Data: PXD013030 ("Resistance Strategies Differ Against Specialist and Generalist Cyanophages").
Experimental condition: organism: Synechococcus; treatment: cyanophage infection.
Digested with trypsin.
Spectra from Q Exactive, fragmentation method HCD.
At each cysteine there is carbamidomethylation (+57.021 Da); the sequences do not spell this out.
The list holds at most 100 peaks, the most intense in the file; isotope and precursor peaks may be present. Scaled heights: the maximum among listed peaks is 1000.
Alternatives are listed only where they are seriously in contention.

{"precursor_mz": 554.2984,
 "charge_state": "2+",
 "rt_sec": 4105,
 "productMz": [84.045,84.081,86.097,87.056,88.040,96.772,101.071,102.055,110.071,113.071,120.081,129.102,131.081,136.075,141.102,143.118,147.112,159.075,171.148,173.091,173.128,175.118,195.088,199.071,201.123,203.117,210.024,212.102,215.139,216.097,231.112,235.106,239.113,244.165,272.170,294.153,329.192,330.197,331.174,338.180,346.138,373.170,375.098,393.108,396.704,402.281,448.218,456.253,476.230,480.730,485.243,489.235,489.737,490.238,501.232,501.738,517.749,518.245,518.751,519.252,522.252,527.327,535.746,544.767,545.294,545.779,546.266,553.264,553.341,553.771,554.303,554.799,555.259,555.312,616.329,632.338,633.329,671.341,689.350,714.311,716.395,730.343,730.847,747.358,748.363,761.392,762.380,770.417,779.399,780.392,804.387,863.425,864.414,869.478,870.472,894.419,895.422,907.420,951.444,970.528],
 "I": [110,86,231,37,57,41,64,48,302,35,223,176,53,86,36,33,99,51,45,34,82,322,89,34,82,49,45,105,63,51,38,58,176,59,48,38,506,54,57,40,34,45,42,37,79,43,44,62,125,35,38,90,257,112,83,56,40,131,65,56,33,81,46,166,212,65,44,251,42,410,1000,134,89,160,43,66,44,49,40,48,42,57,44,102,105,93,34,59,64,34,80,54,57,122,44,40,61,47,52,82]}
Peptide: HTVVLNDPGR
Confidence: low, 50%
Could also be: HTVVINDPGR - low, 50%
Ions assigned for the leading candidate:
- y(1), 175.118
- y(3), 329.192
- y(6), 671.341
- y(7), 770.417
- y(8), 869.478
- y(9), 970.528
- b(2), 239.113
- b(3), 338.180
- b(7), 779.399
- b(7)-18, 761.392
- b(7)-17, 762.380
- p-18(2+), 545.294
- p-17(2+), 545.779
- imm(L/I), 86.097
- imm(N), 87.056
- imm(D), 88.040
- imm(H), 110.071
- y(3) iso1, 330.197